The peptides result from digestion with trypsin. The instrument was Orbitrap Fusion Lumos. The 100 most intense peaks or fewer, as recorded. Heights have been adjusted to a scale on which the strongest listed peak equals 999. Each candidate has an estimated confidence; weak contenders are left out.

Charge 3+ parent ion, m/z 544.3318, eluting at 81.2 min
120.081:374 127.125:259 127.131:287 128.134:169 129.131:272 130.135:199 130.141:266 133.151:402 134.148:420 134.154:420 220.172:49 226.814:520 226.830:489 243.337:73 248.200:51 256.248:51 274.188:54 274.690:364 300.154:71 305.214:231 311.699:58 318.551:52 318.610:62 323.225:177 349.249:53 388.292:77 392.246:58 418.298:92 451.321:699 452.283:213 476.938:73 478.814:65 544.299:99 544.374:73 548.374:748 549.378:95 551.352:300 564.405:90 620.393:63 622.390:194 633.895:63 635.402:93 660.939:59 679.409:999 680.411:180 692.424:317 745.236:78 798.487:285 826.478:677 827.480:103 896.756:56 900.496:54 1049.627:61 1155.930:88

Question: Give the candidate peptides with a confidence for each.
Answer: [+304.2071]-FVAGFIGSPK[+304.2071] (99%)

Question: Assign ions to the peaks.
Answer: 451.321 = y1 +K[+304.2071]; 548.374 = y2 +P; 274.690 = y2^2; 635.402 = y3 +S; 692.424 = y4 +G; 452.283 = b1 +[+304.2071]-F; 551.352 = b2 +V; 622.390 = b3 +A; 679.409 = b4 +G; 826.478 = b5 +F; 798.487 = a5; 120.081 = imm F; 305.214 = whole tag; 127.125 = tag reporter; 127.131 = tag reporter; 128.134 = tag reporter; 129.131 = tag reporter; 130.135 = tag reporter; 130.141 = tag reporter; 133.151 = tag reporter; 134.148 = tag reporter; 134.154 = tag reporter; 549.378 = y2 13C; 680.411 = b4 13C; 827.480 = b5 13C

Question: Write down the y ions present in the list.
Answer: y1, y2, y3 and y4.

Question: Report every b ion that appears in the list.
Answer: b1, b2, b3, b4 and b5.

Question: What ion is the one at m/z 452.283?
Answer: The signal at m/z 452.283 is annotated b1: the first residue (F), charge 1+.

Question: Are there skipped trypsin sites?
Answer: None.